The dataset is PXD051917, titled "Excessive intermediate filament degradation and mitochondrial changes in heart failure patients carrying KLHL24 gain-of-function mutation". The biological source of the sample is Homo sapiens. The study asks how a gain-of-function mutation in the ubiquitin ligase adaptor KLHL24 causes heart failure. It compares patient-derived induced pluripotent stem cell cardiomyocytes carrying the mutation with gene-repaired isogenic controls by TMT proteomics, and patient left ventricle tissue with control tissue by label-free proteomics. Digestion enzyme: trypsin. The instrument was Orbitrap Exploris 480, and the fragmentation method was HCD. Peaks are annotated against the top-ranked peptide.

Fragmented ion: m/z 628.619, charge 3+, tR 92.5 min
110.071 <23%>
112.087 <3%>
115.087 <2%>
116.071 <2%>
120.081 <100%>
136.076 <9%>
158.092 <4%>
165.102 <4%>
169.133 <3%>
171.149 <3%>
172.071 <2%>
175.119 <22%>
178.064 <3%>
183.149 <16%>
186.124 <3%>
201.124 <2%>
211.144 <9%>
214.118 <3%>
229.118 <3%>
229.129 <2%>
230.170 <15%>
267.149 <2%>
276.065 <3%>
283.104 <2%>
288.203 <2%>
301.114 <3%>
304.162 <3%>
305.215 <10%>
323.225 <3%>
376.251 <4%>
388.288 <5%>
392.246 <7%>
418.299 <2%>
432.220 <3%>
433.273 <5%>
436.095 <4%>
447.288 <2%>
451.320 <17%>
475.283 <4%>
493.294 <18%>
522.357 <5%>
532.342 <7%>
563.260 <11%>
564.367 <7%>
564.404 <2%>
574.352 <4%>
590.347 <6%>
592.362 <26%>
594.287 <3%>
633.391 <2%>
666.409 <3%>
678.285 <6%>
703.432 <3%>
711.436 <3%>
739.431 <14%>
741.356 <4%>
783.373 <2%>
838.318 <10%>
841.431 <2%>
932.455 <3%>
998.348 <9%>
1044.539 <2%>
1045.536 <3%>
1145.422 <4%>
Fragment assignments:
ion	m/z
y1	175.119
y2	304.162
y3	432.220
y4	563.260
y5	678.285
y6	838.318
y7	998.348
y8	1145.422
b1	392.246
b2	493.294
b3	592.362
b4	739.431
y1-NH3	158.092
b2-H2O	475.283
b3-H2O	574.352
a3	564.367
a4	711.436
TV internal	201.124
C(+57.02)D internal	276.065
C(+57.02)C(+57.02)D internal	436.095
imm. R-NH3	112.087
imm. F	120.081
tag ion	305.215
Hits:
#1 (+304.21)-STVFFC(+57.02)C(+57.02)DMQER, 0.99
Theoretical neutral mass: 1882.8337 Da; Share of listed intensity explained: 58%; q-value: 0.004; Protein: Isochorismatase domain-containing protein 1 (ISOC1, Q96CN7); Position in protein: 114-125; Taxon: Homo sapiens; Neutral mass: 1882.835 Da; Specificity: one end was not made by the enzyme